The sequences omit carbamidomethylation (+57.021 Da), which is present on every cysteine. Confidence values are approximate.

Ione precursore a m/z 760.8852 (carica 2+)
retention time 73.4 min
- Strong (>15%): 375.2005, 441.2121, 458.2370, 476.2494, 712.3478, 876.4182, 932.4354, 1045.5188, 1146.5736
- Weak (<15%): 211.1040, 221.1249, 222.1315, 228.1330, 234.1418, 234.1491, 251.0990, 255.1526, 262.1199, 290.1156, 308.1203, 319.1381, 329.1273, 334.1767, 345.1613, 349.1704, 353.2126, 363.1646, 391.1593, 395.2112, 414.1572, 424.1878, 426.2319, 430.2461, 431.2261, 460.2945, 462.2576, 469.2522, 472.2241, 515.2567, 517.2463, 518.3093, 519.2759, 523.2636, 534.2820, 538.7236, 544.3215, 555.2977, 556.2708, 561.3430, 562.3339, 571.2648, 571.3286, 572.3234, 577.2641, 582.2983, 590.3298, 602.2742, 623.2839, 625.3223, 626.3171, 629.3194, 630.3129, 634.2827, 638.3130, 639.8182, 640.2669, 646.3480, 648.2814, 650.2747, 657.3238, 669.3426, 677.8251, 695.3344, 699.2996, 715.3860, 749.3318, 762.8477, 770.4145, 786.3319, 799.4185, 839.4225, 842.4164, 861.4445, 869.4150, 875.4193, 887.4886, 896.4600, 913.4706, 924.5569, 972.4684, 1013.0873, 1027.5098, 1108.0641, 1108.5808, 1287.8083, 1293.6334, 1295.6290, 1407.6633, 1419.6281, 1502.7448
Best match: LNFTLGYSYLDSK - confident
Calculated monoisotopic mass: 1519.7559 Da; Mass error: -0.0 ppm; Intensity explained: 54%; Backbone bonds with an ion: 11 of 12; Source protein: Iron complex outermembrane recepter protein (SAMN05444388_102383, A0A1M5J4K2); Order not fixed by the main ion series: S12-K13
Peaks accounted for: 211.1040 b(2)-NH3, 228.1330 b(2), 234.1418 y(2), 262.1199 internal NF, 334.1767 internal LGY, 349.1704 y(3), 363.1646 internal NFT, 375.2005 b(3), 458.2370 b(4)-H2O, 462.2576 y(4), 476.2494 b(4), 523.2636 y(9)²⁺, 571.3286 b(5)-H2O, 625.3223 y(5), 629.3194 b(6)-NH3, 638.3130 y(11)-H2O²⁺, 646.3480 b(6), 695.3344 y(6)-NH3, 712.3478 y(6), 875.4193 y(7), 896.4600 b(8), 932.4354 y(8), 1027.5098 y(9)-H2O, 1045.5188 y(9), 1146.5736 y(10), 1293.6334 y(11), 1407.6633 y(12)

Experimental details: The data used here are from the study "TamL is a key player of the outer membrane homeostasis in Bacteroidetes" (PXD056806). The sample under study is from Flavobacterium johnsoniae. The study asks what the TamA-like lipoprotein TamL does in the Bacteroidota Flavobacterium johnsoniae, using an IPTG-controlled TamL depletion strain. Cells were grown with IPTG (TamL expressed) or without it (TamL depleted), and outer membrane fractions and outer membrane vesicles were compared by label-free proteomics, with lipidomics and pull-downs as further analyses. Sample conditions: medium: CYE medium. For digestion, trypsin was used. Spectra from timsTOF Pro.